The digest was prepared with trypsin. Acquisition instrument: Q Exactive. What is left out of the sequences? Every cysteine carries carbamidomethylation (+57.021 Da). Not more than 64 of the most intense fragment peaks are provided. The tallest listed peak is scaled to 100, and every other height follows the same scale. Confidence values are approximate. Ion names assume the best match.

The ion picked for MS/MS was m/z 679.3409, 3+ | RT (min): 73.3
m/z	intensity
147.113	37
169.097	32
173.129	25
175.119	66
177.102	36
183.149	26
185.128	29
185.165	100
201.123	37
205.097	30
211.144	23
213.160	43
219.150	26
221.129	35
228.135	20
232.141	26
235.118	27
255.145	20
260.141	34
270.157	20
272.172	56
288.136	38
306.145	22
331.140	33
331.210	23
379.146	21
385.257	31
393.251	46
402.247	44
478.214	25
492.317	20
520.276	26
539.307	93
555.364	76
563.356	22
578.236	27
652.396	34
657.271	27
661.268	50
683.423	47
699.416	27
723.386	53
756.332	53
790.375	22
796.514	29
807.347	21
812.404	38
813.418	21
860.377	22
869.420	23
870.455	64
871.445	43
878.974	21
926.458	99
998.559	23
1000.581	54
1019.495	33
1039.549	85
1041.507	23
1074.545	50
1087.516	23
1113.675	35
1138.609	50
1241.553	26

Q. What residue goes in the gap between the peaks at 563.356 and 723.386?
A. It works out to 160.030, which fits cysteine (C) with carbamidomethylation (residue mass 160.031).

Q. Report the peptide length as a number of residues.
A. The peptide has 18 residues.

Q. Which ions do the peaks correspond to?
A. y1 +K (147.113), y3 +FV (393.251), y4 +V (492.317), y5 +A (563.356), y6 +C (723.386), y7 +F (870.455), y9 +GF (1074.545), b2 +VL (213.160), b10 (1019.495), a2 (185.165), internal-FCA (379.146), internal-FCAV (478.214), internal-PHDNN (578.236)

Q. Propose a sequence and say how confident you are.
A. VLPHDNNTAGFFCAVFVK - 99%

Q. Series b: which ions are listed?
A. b2 and b10.